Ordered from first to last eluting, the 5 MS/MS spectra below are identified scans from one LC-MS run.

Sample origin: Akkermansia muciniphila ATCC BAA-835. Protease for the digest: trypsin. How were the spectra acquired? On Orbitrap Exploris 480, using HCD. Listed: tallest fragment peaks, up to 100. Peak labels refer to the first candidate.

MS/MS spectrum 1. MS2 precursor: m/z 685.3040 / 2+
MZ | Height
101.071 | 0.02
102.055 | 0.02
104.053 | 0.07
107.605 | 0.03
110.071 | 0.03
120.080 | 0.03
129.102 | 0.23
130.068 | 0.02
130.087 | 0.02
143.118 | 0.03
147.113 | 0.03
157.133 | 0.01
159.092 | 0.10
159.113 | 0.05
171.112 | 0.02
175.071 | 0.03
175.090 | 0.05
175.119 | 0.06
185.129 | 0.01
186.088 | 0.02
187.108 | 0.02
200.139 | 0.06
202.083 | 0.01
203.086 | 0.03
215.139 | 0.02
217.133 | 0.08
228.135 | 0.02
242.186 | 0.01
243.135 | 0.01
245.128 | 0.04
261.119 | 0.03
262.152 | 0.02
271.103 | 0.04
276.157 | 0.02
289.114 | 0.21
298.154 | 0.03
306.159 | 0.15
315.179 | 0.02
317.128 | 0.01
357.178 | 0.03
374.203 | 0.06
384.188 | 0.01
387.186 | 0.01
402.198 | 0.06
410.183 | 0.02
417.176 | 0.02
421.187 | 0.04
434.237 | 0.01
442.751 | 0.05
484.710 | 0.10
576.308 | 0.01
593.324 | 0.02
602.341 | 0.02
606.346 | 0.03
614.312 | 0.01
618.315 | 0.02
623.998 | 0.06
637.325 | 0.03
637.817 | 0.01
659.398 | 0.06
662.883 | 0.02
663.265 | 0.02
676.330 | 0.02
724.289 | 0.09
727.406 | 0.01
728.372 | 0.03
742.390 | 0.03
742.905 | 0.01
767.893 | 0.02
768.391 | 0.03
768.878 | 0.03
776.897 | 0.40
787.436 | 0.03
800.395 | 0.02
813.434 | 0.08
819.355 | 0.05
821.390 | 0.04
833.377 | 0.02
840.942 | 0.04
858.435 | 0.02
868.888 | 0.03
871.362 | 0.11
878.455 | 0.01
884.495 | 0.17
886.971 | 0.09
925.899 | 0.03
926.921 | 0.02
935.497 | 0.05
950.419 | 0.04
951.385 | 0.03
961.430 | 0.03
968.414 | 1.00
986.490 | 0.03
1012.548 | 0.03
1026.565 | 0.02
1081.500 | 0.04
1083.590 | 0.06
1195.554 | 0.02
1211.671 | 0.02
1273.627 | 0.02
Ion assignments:
m/z 175.119: y1
m/z 306.159: y2
m/z 421.187: y3
m/z 724.289: y6
m/z 871.362: y7
m/z 968.414: y8
m/z 484.710: y8^2
m/z 1081.500: y9
m/z 175.071: b2
m/z 289.114: b3
m/z 402.198: b4
m/z 951.385: y8-NH3
m/z 271.103: b3-H2O
m/z 384.188: b4-H2O
m/z 261.119: a3
m/z 374.203: a4
m/z 200.139: NL-CO internal
m/z 202.083: SN internal
m/z 217.133: PF-CO internal
m/z 228.135: NL internal
m/z 245.128: PF internal
m/z 663.265: PFSTDD internal
m/z 104.053: imm(M)
m/z 120.080: imm(F)
Shortlist: {"SSNLPFSTDDMR": "confident"}
Error: -3.3 ppm
Explained intensity: 45%
Bond coverage: 8 of 11
Neutral mass: 1368.593 Da

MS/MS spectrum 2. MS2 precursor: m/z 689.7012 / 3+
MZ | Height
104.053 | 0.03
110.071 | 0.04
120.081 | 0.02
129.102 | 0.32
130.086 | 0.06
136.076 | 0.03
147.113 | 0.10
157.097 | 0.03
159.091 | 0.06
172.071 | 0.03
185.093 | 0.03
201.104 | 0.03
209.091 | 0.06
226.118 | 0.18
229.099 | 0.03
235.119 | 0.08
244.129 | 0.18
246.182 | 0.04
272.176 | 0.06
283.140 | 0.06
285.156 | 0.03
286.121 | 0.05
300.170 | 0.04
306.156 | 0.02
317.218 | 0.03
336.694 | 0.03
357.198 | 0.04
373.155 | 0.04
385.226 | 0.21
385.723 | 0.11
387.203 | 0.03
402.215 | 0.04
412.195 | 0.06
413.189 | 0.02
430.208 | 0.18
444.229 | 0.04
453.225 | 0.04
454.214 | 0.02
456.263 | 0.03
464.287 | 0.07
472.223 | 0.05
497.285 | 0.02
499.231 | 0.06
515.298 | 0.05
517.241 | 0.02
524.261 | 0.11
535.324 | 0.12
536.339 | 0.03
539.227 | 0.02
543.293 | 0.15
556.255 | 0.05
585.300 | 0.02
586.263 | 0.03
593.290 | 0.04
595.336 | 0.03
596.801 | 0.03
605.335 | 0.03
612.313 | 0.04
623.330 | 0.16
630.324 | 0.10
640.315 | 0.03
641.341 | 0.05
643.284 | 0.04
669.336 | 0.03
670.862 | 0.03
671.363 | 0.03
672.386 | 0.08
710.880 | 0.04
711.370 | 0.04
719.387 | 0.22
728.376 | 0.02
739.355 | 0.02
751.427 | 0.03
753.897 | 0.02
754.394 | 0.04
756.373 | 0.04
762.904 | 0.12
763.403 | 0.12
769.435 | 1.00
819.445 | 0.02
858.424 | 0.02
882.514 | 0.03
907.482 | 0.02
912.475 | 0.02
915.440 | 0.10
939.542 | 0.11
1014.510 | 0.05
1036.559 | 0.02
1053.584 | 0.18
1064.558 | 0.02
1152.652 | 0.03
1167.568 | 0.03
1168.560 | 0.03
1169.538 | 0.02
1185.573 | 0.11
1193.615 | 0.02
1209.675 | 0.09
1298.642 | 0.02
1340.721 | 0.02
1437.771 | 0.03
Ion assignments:
m/z 147.113: y1
m/z 246.182: y2
m/z 317.218: y3
m/z 464.287: y4
m/z 535.324: y5
m/z 672.386: y6
m/z 336.694: y6^2
m/z 769.435: y7
m/z 882.514: y8
m/z 939.542: y9
m/z 1053.584: y10
m/z 1152.652: y11
m/z 1209.675: y12
m/z 605.335: y12^2
m/z 1340.721: y13
m/z 670.862: y13^2
m/z 1437.771: y14
m/z 719.387: y14^2
m/z 762.904: y15^2
m/z 819.445: y16^2
m/z 244.129: b2
m/z 430.208: b3
m/z 543.293: b4
m/z 630.324: b5
m/z 858.424: b7
m/z 915.440: b8
m/z 1014.510: b9
m/z 1185.573: b11
m/z 593.290: b11^2
m/z 129.102: y1-H2O
m/z 130.086: y1-NH3
m/z 1036.559: y10-NH3
m/z 710.880: y14-NH3^2
m/z 753.897: y15-H2O^2
m/z 754.394: y15-NH3^2
m/z 226.118: b2-H2O
m/z 412.195: b3-H2O
m/z 612.313: b5-H2O
m/z 1167.568: b11-H2O
m/z 402.215: a3
m/z 515.298: a4
m/z 157.097: GV internal
m/z 172.071: NG internal
m/z 185.093: SP internal
m/z 201.104: PM-CO internal
m/z 229.099: PM internal
m/z 235.119: PH internal
m/z 272.176: WL-CO internal
m/z 285.156: NGI internal
m/z 286.121: PMG internal
m/z 300.170: WL internal
m/z 306.156: PHA internal
m/z 373.155: SPMG internal
m/z 387.203: WLS internal
m/z 453.225: PHAF internal
m/z 499.231: PMGVN internal
m/z 524.261: PHAFA internal
m/z 556.255: PMGVNG internal
m/z 623.330: PHAFAV internal
m/z 104.053: imm(M)
m/z 110.071: imm(H)
m/z 120.081: imm(F)
m/z 159.091: imm(W)
m/z 671.363: y13^2 M+1
m/z 763.403: y15^2 M+1
Shortlist: {"DKWLSPMGVNGIPHAFAVK": "confident"}
Error: +2.2 ppm
Explained intensity: 80%
Bond coverage: 17 of 18
Neutral mass: 2066.082 Da

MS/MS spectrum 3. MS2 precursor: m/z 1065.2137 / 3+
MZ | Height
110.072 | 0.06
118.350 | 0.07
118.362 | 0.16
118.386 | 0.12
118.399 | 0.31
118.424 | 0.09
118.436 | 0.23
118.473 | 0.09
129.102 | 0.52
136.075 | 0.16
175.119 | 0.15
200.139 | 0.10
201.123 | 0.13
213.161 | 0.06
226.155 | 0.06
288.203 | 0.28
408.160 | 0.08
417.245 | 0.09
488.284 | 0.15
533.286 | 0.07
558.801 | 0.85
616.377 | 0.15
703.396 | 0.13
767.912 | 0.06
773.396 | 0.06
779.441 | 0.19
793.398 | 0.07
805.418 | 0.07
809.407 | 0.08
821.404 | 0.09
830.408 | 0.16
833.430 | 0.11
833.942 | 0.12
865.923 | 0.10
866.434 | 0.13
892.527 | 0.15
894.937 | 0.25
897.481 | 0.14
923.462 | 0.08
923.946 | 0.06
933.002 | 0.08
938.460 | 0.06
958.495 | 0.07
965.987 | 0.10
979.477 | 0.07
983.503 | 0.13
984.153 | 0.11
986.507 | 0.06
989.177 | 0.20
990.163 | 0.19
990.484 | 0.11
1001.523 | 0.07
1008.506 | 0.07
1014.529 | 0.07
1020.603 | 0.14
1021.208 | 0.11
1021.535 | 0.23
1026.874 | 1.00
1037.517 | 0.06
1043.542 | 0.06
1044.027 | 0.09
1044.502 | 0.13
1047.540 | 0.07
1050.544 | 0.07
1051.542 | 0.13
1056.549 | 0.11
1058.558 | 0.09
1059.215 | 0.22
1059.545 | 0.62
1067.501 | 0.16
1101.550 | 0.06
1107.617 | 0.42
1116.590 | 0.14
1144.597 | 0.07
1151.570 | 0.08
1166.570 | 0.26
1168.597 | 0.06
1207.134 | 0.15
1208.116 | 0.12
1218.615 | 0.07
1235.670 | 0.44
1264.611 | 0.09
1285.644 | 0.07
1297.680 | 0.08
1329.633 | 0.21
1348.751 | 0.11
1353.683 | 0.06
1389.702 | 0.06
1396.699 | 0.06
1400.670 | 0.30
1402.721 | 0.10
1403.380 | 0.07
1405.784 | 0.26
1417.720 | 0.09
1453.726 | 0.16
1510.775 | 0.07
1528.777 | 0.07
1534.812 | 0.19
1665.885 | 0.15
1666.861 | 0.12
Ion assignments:
m/z 175.119: y1
m/z 288.203: y2
m/z 417.245: y3
m/z 488.284: y4
m/z 616.377: y5
m/z 779.441: y6
m/z 892.527: y7
m/z 1107.617: y9
m/z 1235.670: y10
m/z 1348.751: y11
m/z 1405.784: y12
m/z 703.396: y12^2
m/z 1534.812: y13
m/z 767.912: y13^2
m/z 1665.885: y14
m/z 833.430: y14^2
m/z 897.481: y15^2
m/z 933.002: y16^2
m/z 1014.529: y17^2
m/z 989.177: y25^3
m/z 1026.874: y26^3
m/z 809.407: b7
m/z 938.460: b8
m/z 1067.501: b9
m/z 1166.570: b10
m/z 1329.633: b11
m/z 1400.670: b12
m/z 1528.777: b13
m/z 830.408: b14^2
m/z 894.937: b15^2
m/z 1044.027: b18^2
m/z 1151.570: b20^2
m/z 1208.116: b21^2
m/z 1353.683: b23^2
m/z 1453.726: b25^2
m/z 1510.775: b13-H2O
m/z 821.404: b14-H2O^2
m/z 201.123: a2
m/z 1059.215: p-H2O^3
m/z 1059.545: p-NH3^3
m/z 200.139: AK internal
m/z 136.075: imm(Y)
Shortlist: {"DLPPRTEEEVYAKMEGIQSQLYKAELR": "confident"}
Error: +2.1 ppm
Explained intensity: 54%
Bond coverage: 21 of 26
Neutral mass: 3192.619 Da

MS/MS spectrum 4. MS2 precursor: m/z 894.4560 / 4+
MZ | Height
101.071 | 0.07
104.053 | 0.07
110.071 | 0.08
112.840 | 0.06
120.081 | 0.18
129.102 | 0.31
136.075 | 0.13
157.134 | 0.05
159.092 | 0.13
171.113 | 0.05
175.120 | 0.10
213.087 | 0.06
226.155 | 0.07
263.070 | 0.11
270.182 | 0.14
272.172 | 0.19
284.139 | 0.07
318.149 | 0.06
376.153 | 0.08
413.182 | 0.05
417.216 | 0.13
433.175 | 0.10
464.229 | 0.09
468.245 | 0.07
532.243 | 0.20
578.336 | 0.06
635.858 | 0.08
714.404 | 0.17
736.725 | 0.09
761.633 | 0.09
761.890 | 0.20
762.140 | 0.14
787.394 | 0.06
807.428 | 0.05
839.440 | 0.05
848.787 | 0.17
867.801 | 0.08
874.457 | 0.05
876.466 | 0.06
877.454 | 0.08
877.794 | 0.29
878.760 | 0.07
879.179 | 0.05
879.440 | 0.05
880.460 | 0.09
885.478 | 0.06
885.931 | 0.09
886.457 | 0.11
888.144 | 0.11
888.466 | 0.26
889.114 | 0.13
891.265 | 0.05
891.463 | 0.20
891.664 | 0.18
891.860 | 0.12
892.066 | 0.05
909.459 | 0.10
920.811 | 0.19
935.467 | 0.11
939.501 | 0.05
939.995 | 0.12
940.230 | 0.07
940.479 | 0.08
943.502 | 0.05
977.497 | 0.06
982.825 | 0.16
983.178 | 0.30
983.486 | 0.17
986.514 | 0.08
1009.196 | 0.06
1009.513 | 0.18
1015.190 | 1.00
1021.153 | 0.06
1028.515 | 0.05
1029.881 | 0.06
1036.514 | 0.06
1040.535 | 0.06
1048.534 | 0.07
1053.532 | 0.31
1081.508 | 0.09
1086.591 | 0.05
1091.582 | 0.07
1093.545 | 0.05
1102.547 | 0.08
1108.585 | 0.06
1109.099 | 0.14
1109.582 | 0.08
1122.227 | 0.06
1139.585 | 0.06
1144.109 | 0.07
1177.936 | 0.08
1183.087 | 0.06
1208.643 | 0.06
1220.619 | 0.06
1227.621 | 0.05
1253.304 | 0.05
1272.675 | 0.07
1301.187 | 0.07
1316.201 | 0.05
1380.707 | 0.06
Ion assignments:
m/z 175.120: y1
m/z 578.336: y10^2
m/z 635.858: y11^2
m/z 891.463: y16^2
m/z 1272.675: y22^2
m/z 848.787: y22^3
m/z 1316.201: y23^2
m/z 877.794: y23^3
m/z 1380.707: y24^2
m/z 920.811: y24^3
m/z 982.825: y25^3
m/z 1015.190: y26^3
m/z 1053.532: y27^3
m/z 1102.547: y28^3
m/z 270.182: b3
m/z 417.216: b4
m/z 532.243: b5
m/z 939.501: y17-NH3^2
m/z 468.245: b5-CH4SO
m/z 129.102: a2
m/z 318.149: GLM(+15.99) internal
m/z 376.153: LM(+15.99)D internal
m/z 413.182: PWE internal
m/z 433.175: GLM(+15.99)D internal
m/z 101.071: imm(Q)
m/z 104.053: imm(M)
m/z 136.075: imm(Y)
m/z 159.092: imm(W)
Shortlist: {"VGLM(+15.99)DPWESPYYIILNANPDDRTPRVQVGSR": "fairly confident"}
Error: +7.7 ppm
Explained intensity: 41%
Bond coverage: 11 of 30
Neutral mass: 3573.795 Da

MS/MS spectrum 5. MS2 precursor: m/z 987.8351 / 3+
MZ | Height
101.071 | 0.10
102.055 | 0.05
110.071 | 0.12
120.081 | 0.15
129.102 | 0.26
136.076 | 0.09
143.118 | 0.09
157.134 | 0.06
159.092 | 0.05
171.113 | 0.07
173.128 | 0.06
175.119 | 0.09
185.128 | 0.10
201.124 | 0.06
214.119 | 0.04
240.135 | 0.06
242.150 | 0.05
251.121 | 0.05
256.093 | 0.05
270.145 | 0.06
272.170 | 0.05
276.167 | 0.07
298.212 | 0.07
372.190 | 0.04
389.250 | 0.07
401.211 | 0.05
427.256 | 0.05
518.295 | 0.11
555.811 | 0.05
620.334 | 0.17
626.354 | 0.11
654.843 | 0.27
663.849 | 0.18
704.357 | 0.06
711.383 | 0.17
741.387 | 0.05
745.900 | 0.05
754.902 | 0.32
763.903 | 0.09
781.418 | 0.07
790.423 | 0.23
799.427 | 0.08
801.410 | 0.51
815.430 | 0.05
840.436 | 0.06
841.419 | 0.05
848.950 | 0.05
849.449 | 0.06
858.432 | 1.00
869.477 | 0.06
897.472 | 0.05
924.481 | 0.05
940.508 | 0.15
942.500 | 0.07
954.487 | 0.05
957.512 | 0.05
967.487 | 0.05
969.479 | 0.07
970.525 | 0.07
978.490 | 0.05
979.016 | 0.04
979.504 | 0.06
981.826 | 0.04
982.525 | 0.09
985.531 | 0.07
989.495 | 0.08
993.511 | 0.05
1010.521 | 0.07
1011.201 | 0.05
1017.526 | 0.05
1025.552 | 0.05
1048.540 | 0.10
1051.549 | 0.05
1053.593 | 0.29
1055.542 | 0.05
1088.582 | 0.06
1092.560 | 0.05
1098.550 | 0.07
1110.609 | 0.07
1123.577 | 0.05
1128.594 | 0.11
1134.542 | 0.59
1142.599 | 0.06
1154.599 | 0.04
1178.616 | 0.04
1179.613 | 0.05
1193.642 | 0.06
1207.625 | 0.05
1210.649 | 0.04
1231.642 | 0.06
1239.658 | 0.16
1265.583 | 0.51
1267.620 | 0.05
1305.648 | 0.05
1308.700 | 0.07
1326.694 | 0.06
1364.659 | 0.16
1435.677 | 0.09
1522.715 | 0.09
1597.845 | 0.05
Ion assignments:
m/z 175.119: y1
m/z 276.167: y2
m/z 389.250: y3
m/z 518.295: y4
m/z 704.357: y6
m/z 801.410: y7
m/z 401.211: y7^2
m/z 858.432: y8
m/z 1134.542: y10
m/z 1265.583: y11
m/z 1364.659: y12
m/z 1435.677: y13
m/z 1522.715: y14
m/z 185.128: b2
m/z 298.212: b3
m/z 427.256: b4
m/z 626.354: b6
m/z 869.477: b8
m/z 940.508: b9
m/z 1053.593: b10
m/z 1110.609: b11
m/z 555.811: b11^2
m/z 1239.658: b12
m/z 620.334: b12^2
m/z 1326.694: b13
m/z 663.849: b13^2
m/z 763.903: b15^2
m/z 1597.845: b16
m/z 799.427: b16^2
m/z 654.843: b13-H2O^2
m/z 711.383: b14-H2O^2
m/z 754.902: b15-H2O^2
m/z 790.423: b16-H2O^2
m/z 979.016: b19-H2O^2
m/z 979.504: b19-NH3^2
m/z 157.134: a2
m/z 981.826: p-H2O^3
m/z 143.118: LG-CO internal
m/z 171.113: LG internal
m/z 173.128: SL-CO internal
m/z 201.124: SL internal
m/z 242.150: ALG internal
m/z 101.071: imm(Q)
m/z 102.055: imm(E)
m/z 120.081: imm(F)
Shortlist: {"ALIEQADKALGESLSAVMFEGPGEELTR": "confident"}
Error: +1.1 ppm
Explained intensity: 67%
Bond coverage: 22 of 27
Neutral mass: 2960.483 Da